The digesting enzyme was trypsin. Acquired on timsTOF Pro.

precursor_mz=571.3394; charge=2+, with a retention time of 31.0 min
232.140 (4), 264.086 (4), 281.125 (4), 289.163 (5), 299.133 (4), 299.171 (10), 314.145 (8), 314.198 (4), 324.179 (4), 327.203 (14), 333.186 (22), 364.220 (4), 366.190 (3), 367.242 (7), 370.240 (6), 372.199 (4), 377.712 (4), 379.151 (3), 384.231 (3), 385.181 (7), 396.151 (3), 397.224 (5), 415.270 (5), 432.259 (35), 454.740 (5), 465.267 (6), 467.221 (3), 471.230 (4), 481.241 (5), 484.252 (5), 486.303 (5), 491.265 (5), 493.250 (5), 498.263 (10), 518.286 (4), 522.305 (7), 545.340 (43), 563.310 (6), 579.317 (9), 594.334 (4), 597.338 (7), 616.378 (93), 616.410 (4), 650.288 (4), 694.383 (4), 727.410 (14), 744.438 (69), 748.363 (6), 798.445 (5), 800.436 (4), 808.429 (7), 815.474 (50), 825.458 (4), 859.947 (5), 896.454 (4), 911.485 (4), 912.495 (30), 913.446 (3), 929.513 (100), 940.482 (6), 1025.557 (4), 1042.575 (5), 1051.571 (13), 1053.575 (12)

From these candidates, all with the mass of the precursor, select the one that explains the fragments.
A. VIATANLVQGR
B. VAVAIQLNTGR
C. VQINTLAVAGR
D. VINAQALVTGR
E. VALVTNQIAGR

D
Tally of matched b and y ions: 3 for A, 2 for B, 1 for C, 11 for D and 1 for E.

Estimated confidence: 0.99
Ions assigned:
232.14 y2
299.17 int. INA
314.15 int. NAQ
327.20 b3
333.19 y3
385.18 int. NAQA
432.26 y4
465.27 y9 2+
545.34 y5
579.32 b6-H2O
597.34 b6
616.38 y6
727.41 y7-NH3
744.44 y7
798.45 y8-NH3
815.47 y8
912.50 y9-NH3
929.51 y9
1025.56 y10-NH3